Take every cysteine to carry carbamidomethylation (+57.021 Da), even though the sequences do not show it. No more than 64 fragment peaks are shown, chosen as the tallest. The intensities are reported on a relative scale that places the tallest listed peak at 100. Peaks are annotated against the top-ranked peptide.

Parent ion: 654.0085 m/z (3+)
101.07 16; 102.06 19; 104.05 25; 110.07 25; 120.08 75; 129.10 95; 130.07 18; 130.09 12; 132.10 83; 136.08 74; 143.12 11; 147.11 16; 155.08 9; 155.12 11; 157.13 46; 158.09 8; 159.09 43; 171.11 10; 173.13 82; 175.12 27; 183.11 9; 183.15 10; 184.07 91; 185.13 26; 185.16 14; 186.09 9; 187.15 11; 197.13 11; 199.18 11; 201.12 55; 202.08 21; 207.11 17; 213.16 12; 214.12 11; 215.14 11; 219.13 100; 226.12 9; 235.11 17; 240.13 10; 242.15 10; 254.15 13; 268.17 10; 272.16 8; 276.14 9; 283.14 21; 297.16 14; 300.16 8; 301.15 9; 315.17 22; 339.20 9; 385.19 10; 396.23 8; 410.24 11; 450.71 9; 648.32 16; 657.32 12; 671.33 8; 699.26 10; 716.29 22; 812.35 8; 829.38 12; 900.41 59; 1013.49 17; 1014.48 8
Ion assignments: 102.06: imm(E) | 104.05: imm(M) | 132.10: y1 | 157.13: a2 | 185.13: b2 | 201.12: y2-H2O | 219.13: y2 | 254.15: internal-ALS-H2O | 272.16: internal-ALS | 283.14: internal-VNS-H2O | 297.16: internal-NSI-H2O | 301.15: internal-VNS | 315.17: internal-NSI | 450.71: b8++ | 648.32: b12-H2O++ | 657.32: b12++ | 671.33: b6 | 900.41: b8 | 1013.49: b9
Top candidate: ALKENDNDIVNSIMALSI
Est. probability: 90%
Could also be: none
Modifications: none
Formula: C83H142N22O30S
Monoisotopic mass: 1958.9983 Da
Matched intensity: 37%
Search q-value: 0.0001
Protein match: Nascent polypeptide-associated complex subunit alpha (npc-1, Q7SI17)
Residues: 183-200
Taxon: Neurospora crassa
Residues whose order the peaks leave open: A1-L2, K3-D6, N7-D8, V10-S12, I13-L16

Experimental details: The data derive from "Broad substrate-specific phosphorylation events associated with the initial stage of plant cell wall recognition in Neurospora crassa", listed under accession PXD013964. The biological material was derived from Neurospora crassa. Experimental condition: strain: FGSC 2489; genotype: wild type; medium: Vogel's salts, pre-grown on 2% sucrose; treatment: D-xylose; dose: 2 mM; time: 2 minute. The sample was digested using trypsin. The mass spectrometer was Q Exactive.